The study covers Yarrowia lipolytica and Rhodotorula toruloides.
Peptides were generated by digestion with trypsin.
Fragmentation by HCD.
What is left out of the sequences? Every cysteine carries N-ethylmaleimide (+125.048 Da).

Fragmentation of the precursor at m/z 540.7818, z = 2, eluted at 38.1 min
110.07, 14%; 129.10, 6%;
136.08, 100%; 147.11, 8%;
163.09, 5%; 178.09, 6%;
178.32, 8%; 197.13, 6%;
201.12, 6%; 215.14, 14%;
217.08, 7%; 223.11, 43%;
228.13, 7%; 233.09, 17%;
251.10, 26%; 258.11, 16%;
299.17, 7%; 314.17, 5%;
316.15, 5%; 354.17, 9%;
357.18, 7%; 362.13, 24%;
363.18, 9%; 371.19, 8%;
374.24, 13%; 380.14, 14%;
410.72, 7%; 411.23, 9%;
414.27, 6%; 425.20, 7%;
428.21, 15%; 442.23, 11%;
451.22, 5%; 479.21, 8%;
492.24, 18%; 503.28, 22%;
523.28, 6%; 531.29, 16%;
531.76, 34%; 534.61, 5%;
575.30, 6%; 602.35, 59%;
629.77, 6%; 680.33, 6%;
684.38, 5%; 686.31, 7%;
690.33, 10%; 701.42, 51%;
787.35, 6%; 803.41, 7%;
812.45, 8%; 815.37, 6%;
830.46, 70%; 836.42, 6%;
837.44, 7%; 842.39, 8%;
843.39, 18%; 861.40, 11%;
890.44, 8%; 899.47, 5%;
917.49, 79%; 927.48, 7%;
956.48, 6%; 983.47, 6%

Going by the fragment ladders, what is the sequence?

The precursor ion at m/z 540.7818 carries charge 2+, so its neutral mass is 1079.549 Da.

y series, read from the C-terminus, beginning at water plus a proton (19.018):
y1 147.11: +128.09 = K
y3 374.24: +227.13 = a mass that would fit A + R, or L/I + N, or Q + V
y4 503.28: +129.04 = E
y5 602.35: +99.07 = V
y6 701.42: +99.07 = V
y7 830.46: +129.04 = E
y8 917.49: +87.03 = S
What is left from the last y ion to MH+: 163.07 = Y

b ladder, starting at 1.007 for a proton, read from the N-terminus:
b2 251.10: +250.09 = a mass that would fit S + Y
b3 380.14: +129.04 = E
b4 479.21: +99.07 = V

What the steps support is YSEVVE[227.13]K; they leave the rest open.

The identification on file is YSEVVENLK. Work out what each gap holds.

NL weighs 227.127, for the gap of 227.13.
Calculated mass 1079.550 Da; observed 1079.549 Da.

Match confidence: firm, 99%
Peaks accounted for:
  136.08 imm(Y)
  917.49 y8
  830.46 y7
  602.35 y5
  701.42 y6
  223.11 a2
  251.10 b2
  362.13 b3-H2O
  503.28 y4
  233.09 b2-H2O
  380.14 b3
  374.24 y3
  442.23 int. VVEN
  147.11 y1
  812.45 y7-H2O
  479.21 b4
  228.13 int. NL
  217.08 int. SE
  357.18 int. ENL
  129.10 y1-H2O
  899.47 y8-H2O
  316.15 int. SEV